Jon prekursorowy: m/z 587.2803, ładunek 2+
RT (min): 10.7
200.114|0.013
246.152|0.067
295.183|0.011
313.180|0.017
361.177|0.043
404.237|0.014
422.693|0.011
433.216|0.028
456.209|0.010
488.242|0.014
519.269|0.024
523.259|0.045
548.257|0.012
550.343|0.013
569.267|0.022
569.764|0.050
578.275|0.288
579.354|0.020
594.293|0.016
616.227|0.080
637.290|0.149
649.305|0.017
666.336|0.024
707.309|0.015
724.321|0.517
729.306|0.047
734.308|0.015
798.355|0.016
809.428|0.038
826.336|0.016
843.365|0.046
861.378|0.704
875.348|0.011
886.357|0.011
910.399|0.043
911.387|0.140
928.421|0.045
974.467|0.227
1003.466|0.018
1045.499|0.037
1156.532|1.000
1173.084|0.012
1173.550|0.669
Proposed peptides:
- QAIHSFEDAR 0.99
Molecular formula: C50H76N16O17; Monoisotopic mass: 1172.5574 Da; Mass error: -9.7 ppm; Intensity explained: 68%; Bond coverage: 7 of 9; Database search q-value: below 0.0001; Protein match: Serine/threonine-protein phosphatase (PDIGIT_LOCUS2691, A0A9W4U607); Residues: 494-503; Organism: Periconia digitata; Observed mass: 1172.546 Da; Residues whose order the peaks leave open: F6-E7, A9-R10
Fragment matches: 246.152 y2; 361.177 y3; 637.290 y5; 724.321 y6; 861.378 y7; 974.467 y8; 1045.499 y9; 523.259 y9^2; 313.180 b3; 928.421 b8; 707.309 y6-NH3; 843.365 y7-H2O; 433.216 b4-NH3; 519.269 b5-H2O; 666.336 b6-H2O; 910.399 b8-H2O; 911.387 b8-NH3; 578.275 parent-H2O^2; 1173.550 parent

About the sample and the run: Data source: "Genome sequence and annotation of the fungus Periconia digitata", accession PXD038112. Sample origin: Periconia digitata. Experimental condition: strain: Y3 (CNCM I-4278); material: mycelium. The protease used was trypsin. These spectra were measured on timsTOF Pro.